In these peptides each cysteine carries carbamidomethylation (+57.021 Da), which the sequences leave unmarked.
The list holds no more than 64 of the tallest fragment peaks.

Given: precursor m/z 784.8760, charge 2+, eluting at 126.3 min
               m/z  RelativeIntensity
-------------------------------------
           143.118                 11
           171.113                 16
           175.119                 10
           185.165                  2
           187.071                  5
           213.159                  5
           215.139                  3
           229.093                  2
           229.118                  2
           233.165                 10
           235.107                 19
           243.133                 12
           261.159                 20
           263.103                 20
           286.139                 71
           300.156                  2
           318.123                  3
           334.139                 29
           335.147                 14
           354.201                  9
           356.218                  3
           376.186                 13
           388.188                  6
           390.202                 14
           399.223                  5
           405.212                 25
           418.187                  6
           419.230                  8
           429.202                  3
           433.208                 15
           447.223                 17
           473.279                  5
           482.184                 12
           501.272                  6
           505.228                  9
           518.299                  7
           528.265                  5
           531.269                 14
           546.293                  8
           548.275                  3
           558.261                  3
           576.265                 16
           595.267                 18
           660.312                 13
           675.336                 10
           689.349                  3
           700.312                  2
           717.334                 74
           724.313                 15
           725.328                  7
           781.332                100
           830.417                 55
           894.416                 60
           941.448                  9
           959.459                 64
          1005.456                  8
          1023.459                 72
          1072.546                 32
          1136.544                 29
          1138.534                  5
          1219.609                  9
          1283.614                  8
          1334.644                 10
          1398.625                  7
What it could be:
1. VADFLELGELM[Oxidation]CR	50%
2. VADFIELGELM[Oxidation]CR	50%
I/L variants: identical fragment masses.
Measured neutral mass: 1567.737 Da
Annotation, assuming the first: 781.33 y6; 717.33 y6-CH4SO; 1023.46 y8; 286.14 b3; 959.46 y8-CH4SO; 894.42 y7; 830.42 y7-CH4SO; 1072.55 y9-CH4SO; 1136.54 y9; 334.14 internal-ADF; 405.21 a4; 261.16 internal-FL; 263.10 internal-DF; 235.11 internal-DF-CO; 595.27 y4; 447.22 internal-ADFL; 171.11 b2; 433.21 b4; 724.31 y5; 335.15 y2; 390.20 internal-FLE; 531.27 y4-CH4SO; 660.31 y5-CH4SO; 376.19 internal-DFL; 243.13 internal-LE; 482.18 y3; 143.12 a2; 233.17 internal-FL-CO; 675.34 b6; 1334.64 y11-CH4SO; 175.12 y1; 1219.61 y10-CH4SO; 505.23 internal-DFLE; 546.29 b5; 1005.46 y8-H2O; 1283.61 y10; 518.30 a5; 1398.63 y11; 418.19 y3-CH4SO; 187.07 internal-AD; 318.12 y2-NH3; 215.14 internal-LE-CO; 356.22 internal-LEL; 300.16 internal-ELG

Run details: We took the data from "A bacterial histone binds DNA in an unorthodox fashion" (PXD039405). Recorded for this sample: organism: Bdellovibrio bacteriovorus; material: cells; extract: whole cell extract; method: Q Exactive, HCD, 120 min gradient. Protease used: trypsin. The fragments were produced by HCD.